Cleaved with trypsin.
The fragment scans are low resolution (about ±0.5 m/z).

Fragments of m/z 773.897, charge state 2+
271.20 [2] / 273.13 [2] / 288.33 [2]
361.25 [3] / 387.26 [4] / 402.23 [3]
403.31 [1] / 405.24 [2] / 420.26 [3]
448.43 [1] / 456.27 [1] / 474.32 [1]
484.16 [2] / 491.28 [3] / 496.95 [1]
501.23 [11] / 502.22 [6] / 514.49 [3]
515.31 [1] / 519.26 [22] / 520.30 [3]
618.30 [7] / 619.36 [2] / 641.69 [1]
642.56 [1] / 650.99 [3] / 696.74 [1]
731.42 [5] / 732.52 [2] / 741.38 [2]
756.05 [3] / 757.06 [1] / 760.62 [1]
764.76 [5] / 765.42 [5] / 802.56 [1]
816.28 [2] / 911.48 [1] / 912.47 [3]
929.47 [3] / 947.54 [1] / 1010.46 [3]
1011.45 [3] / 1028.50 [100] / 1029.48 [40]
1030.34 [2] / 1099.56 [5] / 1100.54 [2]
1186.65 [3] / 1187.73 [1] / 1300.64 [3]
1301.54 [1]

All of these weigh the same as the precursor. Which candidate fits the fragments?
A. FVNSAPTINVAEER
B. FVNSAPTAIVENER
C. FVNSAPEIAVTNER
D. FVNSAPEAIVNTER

Option: D; peptide: FVNSAPEAIVNTER.

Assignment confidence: almost certain
Labelled peaks: y3 (405.24), y5 (618.30), y6 (731.42), y9 (1028.50), y10 (1099.56), y11 (1186.65), y12 (1300.64), y12^2 (650.99), b3 (361.25), b9 (929.47), y3-H2O (387.26), b9-H2O (911.48), b9-NH3 (912.47), a4 (420.26), a5 (491.28), b5-H2O or y4-H2O (501.23), y4 or b5 (519.26), y5 13C (619.36), y6 13C (732.52), y9 13C (1029.48), y10 13C (1100.54), y11 13C (1187.73), y12 13C (1301.54)